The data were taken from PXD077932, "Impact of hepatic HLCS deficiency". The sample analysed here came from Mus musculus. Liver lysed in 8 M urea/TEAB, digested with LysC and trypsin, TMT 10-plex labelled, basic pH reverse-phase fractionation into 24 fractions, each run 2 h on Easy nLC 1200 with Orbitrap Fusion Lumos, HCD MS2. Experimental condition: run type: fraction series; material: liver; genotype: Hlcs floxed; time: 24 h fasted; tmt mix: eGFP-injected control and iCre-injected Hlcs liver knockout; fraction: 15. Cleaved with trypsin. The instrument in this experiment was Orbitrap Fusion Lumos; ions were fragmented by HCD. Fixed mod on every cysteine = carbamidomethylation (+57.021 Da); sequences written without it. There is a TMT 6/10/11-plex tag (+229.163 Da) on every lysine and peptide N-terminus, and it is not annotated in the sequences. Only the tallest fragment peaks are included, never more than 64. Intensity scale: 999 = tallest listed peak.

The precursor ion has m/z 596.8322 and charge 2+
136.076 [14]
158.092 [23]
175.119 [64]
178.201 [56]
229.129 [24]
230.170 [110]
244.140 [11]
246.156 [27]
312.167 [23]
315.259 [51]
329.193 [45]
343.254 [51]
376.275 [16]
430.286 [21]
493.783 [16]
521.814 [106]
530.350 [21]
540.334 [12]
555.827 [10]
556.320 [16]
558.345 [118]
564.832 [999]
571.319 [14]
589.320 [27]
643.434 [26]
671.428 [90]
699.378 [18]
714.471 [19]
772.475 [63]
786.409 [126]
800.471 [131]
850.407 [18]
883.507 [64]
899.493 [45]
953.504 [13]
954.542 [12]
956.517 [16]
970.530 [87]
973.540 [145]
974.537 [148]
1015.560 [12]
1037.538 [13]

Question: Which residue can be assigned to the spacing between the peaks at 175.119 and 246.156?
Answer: The gap is 71.037, which matches alanine (A), residue mass 71.037.

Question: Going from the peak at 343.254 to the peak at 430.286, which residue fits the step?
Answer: Gap 87.032: serine (S), residue mass 87.032.

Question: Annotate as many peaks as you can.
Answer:
ion	m/z
y1-NH3	158.092
y1	175.119
y2-NH3	229.129
whole tag	230.170
y2	246.156
a1	315.259
y3-CH4SO	329.193
b1	343.254
b2	430.286
a3	530.350
b3-H2O	540.334
b3	558.345
precursor-CH4SO^2	564.832
y5-CH4SO	571.319
a4	643.434
b4	671.428
y6-CH4SO	699.378
a5	772.475
y7-CH4SO	786.409
b5	800.471
y7	850.407
b6-CH4SO	883.507
b7-CH4SO	954.542

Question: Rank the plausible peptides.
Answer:
* ISQLEM[Oxidation]AR - almost certain, 99%

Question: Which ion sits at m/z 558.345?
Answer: m/z 558.345 = b3; the first 3 residues (ISQ), charge 1+.